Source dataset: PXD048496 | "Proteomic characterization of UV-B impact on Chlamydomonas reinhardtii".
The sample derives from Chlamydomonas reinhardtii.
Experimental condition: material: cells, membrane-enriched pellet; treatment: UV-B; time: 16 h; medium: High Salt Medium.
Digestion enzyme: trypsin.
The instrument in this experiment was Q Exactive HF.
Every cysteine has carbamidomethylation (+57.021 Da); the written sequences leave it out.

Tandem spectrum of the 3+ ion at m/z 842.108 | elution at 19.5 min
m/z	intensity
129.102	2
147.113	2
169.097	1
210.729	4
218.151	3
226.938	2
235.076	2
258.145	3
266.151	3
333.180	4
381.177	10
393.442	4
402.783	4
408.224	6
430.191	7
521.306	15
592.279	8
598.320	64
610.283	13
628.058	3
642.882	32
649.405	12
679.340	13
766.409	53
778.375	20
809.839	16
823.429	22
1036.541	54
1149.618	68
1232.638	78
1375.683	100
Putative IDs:
* ATADAAKPPAAALPPADGATPAPPADAK (good, 90%)
Modifications: none
Formula: C111H178N30O37
Monoisotopic mass: 2523.2969 Da
Explained intensity: 68%
Bond coverage: 9 of 27
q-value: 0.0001
From protein: YbaK/aminoacyl-tRNA synthetase-associated domain-containing protein (CHLRE_10g425950v5, A0A2K3D9I0)
Protein's organism: Chlamydomonas reinhardtii
Fragment annotation: 129.102 [y1-18], 147.113 [y1], 169.097 [internal PA], 218.151 [y2], 266.151 [internal PPA], 333.180 [y3], 381.177 [internal PPAD], 408.224 [internal PPAAA], 430.191 [b5], 521.306 [internal PPAAAL], 598.320 [y6], 679.340 [y15-18(2+)], 766.409 [y8], 823.429 [b9], 1036.541 [b12], 1149.618 [b13], 1375.683 [y15]